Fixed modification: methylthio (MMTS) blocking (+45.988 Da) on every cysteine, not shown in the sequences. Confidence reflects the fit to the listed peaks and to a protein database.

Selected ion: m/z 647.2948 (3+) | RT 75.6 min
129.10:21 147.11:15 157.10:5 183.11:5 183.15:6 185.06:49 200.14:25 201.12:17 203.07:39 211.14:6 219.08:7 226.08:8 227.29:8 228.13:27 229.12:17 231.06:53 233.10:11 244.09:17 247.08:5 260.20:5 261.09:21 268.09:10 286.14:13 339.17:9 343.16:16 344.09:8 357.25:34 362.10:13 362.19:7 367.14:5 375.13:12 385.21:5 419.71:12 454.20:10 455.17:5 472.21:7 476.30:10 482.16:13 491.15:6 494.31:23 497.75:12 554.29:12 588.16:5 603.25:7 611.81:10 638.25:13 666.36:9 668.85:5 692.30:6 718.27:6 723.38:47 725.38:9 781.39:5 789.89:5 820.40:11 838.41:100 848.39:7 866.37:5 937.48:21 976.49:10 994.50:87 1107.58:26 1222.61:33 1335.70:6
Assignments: y1 at 147.11, y2 at 260.20, y3 at 357.25, y4 at 494.31, y6 at 666.36, y7 at 723.38, y7^2 at 362.19, y8 at 838.41, y8^2 at 419.71, y9 at 937.48, y10 at 994.50, y10^2 at 497.75, y11 at 1107.58, y11^2 at 554.29, y12 at 1222.61, y12^2 at 611.81, y13 at 1335.70, y14^2 at 725.38, y15^2 at 789.89, b2 at 231.06, b3 at 362.10, b4 at 491.15, b6 at 718.27, y1-18 at 129.10, y4-18 at 476.30, y8-18 at 820.40, y10-18 at 976.49, y15-17^2 at 781.39, b3-18 at 344.09, b5-17 at 588.16, a2 at 203.07, internal GV at 157.10, internal PL-28 at 183.15, internal NL-28 at 200.14, internal LD-28 at 201.12, internal PL at 211.14, internal DM-28 at 219.08, internal EN-18 at 226.08, internal NL at 228.13, internal LD at 229.12, internal ME-28 at 233.10, internal EN at 244.09, internal DM at 247.08, internal ME at 261.09, internal DLG at 286.14, internal NLD at 343.16, internal GGDH at 367.14, internal MEN at 375.13, internal DLGV at 385.21, internal ENLD at 472.21
Sequence: DDMENLDLGVDGGDHPLK (0.99)
Mods: none
Molecular formula: C80H126N22O32S
Mass error: -0.2 ppm
Share of listed intensity explained: 85%
Bonds covered: 15 of 17

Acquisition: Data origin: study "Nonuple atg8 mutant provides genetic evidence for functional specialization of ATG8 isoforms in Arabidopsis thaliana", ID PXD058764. Species: Arabidopsis thaliana. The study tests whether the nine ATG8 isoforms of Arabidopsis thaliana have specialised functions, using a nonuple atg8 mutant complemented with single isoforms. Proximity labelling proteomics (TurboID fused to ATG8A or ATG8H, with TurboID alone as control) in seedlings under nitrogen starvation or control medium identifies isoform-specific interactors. Sample conditions: strain: Col-0; material: seedlings, 7-day-old; extract: streptavidin pull-down of biotinylated proteins, on-bead trypsin digest. Proteins were cut into peptides with trypsin. Which instrument and fragmentation? Orbitrap Exploris 480 and HCD.